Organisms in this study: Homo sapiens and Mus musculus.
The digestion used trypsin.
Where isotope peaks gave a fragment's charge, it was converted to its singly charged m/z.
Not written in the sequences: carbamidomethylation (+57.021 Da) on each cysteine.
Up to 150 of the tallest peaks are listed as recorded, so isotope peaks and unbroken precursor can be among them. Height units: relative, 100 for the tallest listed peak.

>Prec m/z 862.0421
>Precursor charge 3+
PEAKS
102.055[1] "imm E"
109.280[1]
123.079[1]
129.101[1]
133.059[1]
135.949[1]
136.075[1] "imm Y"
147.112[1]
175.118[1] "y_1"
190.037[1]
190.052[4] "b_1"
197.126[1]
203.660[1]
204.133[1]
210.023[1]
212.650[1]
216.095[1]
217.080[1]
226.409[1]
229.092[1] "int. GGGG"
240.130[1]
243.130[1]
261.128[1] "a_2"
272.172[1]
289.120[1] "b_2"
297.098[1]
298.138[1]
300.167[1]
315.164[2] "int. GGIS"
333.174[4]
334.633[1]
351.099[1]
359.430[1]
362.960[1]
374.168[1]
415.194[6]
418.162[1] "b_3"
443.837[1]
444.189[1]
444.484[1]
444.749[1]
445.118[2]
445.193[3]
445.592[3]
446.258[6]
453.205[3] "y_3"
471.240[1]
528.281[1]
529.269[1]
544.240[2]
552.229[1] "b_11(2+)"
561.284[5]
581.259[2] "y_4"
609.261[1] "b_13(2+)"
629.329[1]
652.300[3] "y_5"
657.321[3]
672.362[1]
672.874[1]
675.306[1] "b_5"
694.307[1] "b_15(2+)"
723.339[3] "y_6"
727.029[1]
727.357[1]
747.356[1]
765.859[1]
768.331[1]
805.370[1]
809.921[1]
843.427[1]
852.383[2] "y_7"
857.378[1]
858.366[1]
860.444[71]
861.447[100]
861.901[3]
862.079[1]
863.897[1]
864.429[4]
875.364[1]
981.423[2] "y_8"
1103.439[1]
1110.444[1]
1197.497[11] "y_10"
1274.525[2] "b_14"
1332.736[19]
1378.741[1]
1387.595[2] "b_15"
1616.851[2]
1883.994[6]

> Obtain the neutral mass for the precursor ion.
Mass (neutral) 2583.104 Da, computed as (m/z − 1.00728) × 3.

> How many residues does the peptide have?
25 residues in total.

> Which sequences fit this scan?
(ac)-M(ox)VEKEEAGGGGGGGISEEEAAQYDR
Reliability: secure, 99%
Other contenders: none close

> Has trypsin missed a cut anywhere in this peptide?
1 (after K4).

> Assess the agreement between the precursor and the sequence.
The calculated m/z is 862.0416, so the error is +0.5 ppm.

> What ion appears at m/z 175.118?
That peak, m/z 175.118, is y_1: the last residue (R), charge 1+.

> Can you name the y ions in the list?
y1, y3, y4, y5, y6, y7, y8 and y10.